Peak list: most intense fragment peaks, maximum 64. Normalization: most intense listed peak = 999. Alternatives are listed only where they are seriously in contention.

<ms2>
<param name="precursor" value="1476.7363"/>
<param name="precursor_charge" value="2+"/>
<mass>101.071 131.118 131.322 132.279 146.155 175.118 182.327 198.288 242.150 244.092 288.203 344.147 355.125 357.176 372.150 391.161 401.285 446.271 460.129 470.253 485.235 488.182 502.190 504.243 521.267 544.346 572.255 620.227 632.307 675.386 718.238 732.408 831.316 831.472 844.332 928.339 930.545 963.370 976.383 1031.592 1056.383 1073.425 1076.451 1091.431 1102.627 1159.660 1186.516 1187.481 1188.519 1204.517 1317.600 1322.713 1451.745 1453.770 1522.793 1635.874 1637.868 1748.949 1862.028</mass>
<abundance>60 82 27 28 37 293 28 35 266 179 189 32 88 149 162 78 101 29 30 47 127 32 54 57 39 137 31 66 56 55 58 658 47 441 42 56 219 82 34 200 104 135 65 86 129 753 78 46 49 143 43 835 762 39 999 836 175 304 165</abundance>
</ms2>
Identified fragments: 175.118 (y1 +R), 288.203 (y2 +L), 401.285 (y3 +I), 544.346 (y4 +E[Methyl]), 675.386 (y5 +M), 732.408 (y6 +G), 831.472 (y7 +V), 930.545 (y8 +V), 1031.592 (y9 +T), 1102.627 (y10 +A), 1159.660 (y11 +G), 1322.713 (y12 +Y), 1451.745 (y13 +E), 1522.793 (y14 +A), 1635.874 (y15 +L), 1748.949 (y16 +I), 1862.028 (y17 +L), 242.150 (b2 +LQ), 357.176 (b3 +D), 485.235 (b4 +Q), 632.307 (b5 +F), 1091.431 (b9), 1204.517 (b10 +L), 1317.600 (b11 +I), 1073.425 (b9-H2O), 1186.516 (b10-H2O), 1187.481 (b10-NH3), 244.092 (QD internal), 344.147 (DDL internal), 372.150 (QDQ internal), 391.161 (DQF internal), 460.129 (NDDD internal), 101.071 (immonium Q)
Suggested sequence: LQDQFNDDDLILAEYGATVVGME[Methyl]ILR
P(correct): 90%
Elemental formula: C130H206N32O44S
Mass error: -0.2 ppm
Intensity explained: 86%
Bonds covered: 21 of 25
Protein match: Global transcriptional regulator CodY (codY, P39779)
Residues: 131-156

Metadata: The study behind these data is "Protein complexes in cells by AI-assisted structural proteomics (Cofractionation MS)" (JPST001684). Taxon: Bacillus subtilis subsp. subtilis str. 168. Sample details: strain: 168. Peptides were produced with trypsin as the protease. MS/MS acquired on Q Exactive.